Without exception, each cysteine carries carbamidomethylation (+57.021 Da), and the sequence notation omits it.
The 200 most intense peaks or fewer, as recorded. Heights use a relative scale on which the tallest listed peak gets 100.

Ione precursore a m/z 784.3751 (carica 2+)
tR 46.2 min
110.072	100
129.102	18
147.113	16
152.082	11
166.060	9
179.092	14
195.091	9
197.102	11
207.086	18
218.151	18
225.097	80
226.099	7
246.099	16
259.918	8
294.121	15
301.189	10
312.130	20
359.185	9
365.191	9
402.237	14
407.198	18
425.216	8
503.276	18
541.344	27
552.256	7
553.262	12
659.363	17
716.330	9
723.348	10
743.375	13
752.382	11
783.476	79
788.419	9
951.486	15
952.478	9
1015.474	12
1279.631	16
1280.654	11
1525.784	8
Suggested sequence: HSSIQYEGVTTM[Oxidation]AK
Confidence: 0.99
Calculated monoisotopic mass: 1566.7348 Da | Precursor mass error: +0.5 ppm | Intensity explained: 56% | Bond coverage: 8 of 13 | Residues the ladder does not order: H1-S2, E7-T11
Ion assignments: y1 147.113, y2 218.151, y3 365.191, y9 1015.474, b2 225.097, b3 312.130, b4 425.216, b5 553.262, b6 716.330, y1-18 129.102, y3-64 301.189, y4-64 402.237, y8-64 788.419, b2-18 207.086, b3-18 294.121, b4-18 407.198, a2 197.102, immonium H 110.072, b2 iso1 226.099

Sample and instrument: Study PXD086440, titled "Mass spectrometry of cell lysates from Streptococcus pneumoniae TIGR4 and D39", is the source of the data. Species in the dataset: Streptococcus pneumoniae TIGR4 and Streptococcus pneumoniae D39. The sample was digested using trypsin. Instrument used: Q Exactive HF.